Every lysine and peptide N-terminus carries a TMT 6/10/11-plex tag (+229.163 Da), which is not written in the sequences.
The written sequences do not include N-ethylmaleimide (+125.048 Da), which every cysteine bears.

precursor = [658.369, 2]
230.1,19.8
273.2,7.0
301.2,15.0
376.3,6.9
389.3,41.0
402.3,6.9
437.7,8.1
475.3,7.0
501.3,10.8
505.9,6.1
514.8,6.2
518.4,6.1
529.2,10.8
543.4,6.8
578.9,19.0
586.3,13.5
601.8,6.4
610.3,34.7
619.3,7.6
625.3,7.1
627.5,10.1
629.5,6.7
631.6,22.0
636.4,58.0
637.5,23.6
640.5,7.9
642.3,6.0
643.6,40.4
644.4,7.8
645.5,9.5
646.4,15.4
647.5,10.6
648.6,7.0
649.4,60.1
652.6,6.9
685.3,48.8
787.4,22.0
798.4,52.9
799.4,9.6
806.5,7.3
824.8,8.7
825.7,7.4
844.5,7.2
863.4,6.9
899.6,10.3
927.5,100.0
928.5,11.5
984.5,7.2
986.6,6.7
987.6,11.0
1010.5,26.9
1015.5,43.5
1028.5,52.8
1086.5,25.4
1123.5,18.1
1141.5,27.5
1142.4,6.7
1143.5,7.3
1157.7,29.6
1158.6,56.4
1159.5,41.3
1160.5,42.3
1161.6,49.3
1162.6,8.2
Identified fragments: a1+ at 273.2, b1+ at 301.2, y3+ at 389.3, a2+ at 501.3, b2+ at 529.2, b3+ at 586.3, p-H2O++ at 649.4, b4+ at 685.3, y7+ at 787.4, b5+ at 798.4, b5+ 13C at 799.4, b6+ at 927.5, b6+ 13C at 928.5, b7-H2O+ at 1010.5, y8+ at 1015.5, b7+ at 1028.5, b8-H2O+ at 1123.5, b8+ at 1141.5, b8+ 13C at 1142.4
Likeliest peptide: ACGVLETIR
Confidence: 99%
Molecular formula: C54[13C]4H99N14[15N]O17S
Calculated monoisotopic mass: 1314.7169 Da
Backbone bonds with an ion: 8 of 8
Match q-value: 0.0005

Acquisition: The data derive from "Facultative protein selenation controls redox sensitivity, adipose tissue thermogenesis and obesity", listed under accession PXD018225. Sample source (organism): Mus musculus. Digestion of the proteins employed trypsin. MS/MS on LTQ Orbitrap Velos, fragmentation by CID. Low-resolution MS/MS; allow 0.5 m/z on fragment masses.